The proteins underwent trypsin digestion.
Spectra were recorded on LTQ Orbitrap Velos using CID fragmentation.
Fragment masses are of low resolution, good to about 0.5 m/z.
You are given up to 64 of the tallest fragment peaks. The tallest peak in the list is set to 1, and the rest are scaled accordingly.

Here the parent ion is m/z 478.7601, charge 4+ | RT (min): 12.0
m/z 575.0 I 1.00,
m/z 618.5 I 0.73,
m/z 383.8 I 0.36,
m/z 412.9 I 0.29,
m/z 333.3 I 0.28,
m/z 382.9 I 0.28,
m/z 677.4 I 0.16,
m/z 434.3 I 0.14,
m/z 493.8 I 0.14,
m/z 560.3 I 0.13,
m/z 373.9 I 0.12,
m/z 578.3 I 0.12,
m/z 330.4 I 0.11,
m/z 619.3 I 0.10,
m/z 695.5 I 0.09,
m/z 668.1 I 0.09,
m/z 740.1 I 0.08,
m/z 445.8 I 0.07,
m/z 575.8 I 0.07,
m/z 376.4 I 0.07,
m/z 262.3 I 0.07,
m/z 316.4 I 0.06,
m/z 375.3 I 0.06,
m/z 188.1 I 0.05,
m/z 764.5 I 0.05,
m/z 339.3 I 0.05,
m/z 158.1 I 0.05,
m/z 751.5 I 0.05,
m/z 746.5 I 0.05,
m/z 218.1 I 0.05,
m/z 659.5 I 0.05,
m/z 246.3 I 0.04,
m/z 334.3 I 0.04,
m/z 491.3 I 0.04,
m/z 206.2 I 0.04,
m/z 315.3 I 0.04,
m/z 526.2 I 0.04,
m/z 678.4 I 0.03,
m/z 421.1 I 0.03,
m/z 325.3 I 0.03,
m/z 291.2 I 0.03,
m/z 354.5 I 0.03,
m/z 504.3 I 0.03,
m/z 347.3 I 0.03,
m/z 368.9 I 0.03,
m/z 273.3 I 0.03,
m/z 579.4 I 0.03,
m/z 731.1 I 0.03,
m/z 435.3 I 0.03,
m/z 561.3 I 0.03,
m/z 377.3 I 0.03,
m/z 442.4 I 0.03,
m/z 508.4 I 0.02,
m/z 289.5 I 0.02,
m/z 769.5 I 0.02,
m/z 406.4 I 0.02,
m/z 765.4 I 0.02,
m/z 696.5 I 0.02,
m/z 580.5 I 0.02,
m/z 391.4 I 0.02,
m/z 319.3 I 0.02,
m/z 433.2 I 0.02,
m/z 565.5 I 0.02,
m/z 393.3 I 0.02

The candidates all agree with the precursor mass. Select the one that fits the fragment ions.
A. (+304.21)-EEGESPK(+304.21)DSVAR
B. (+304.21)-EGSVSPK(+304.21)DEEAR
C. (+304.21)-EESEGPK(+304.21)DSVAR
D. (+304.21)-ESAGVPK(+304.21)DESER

(+304.21)-EGSVSPK(+304.21)DEEAR, listed as B.

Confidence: high, 99%
Peaks accounted for: 246.3 is y2, 375.3 is y3, 504.3 is y4, 619.3 is y5, 575.0 is y7^2, 383.8 is y7^3, 618.5 is y8^2, 412.9 is y8^3, 668.1 is y9^2, 740.1 is y11^2, 493.8 is y11^3, 434.3 is b1, 491.3 is b2, 578.3 is b3, 677.4 is b4, 764.5 is b5, 769.5 is b9^2, 158.1 is y1-NH3, 560.3 is b3-H2O, 746.5 is b5-H2O, 435.3 is b1 13C, 561.3 is b3-H2O 13C, 579.4 is b3 13C, 678.4 is b4 13C, 765.4 is b5 13C